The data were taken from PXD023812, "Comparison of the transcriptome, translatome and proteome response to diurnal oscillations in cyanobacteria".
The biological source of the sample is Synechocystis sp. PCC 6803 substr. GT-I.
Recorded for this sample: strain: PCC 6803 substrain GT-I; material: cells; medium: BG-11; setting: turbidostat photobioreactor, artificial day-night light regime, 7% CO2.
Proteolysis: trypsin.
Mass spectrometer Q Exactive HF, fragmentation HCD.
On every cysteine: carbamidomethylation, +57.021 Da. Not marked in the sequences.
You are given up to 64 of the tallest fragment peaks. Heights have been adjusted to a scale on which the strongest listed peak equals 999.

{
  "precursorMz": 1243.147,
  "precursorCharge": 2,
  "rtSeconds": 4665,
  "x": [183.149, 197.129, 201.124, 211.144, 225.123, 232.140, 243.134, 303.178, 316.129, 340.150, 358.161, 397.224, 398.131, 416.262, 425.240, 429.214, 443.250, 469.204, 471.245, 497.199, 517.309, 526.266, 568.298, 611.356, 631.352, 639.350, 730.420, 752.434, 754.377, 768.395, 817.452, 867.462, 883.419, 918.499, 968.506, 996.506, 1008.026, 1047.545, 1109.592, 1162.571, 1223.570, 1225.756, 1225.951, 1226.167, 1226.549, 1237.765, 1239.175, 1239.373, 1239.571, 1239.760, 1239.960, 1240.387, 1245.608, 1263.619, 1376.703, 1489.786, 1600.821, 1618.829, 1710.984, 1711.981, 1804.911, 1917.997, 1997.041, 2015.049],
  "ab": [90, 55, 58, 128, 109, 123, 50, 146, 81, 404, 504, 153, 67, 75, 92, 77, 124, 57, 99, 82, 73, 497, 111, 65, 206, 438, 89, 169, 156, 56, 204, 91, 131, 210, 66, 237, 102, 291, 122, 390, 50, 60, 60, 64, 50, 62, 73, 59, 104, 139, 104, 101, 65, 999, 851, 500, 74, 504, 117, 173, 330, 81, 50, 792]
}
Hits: {"ELDIPLWEIITDETSVNTLAGR": "99%"}
Matched intensity: 83%
Taxon: Synechocystis sp.
Fragment assignments:
183.149,int. IP-CO
211.144,int. IP
225.123,b2-H2O
232.140,y2
243.134,b2
303.178,y3
316.129,int. WE
340.150,b3-H2O
358.161,b3
397.224,int. PLW
416.262,y4
429.214,int. LWE
443.250,a4
471.245,b4
517.309,y5
526.266,int. PLWE
568.298,b5
631.352,y6
639.350,int. PLWEI
730.420,y7
752.434,int. PLWEII
817.452,y8
867.462,b7
918.499,y9
968.506,a8
996.506,b8
1008.026,y18++
1047.545,y10
1109.592,b9
1162.571,y11
1245.608,y12-H2O
1263.619,y12
1376.703,y13
1489.786,y14
1600.821,y15-H2O
1618.829,y15
1804.911,y16
1917.997,y17
1997.041,y18-H2O
2015.049,y18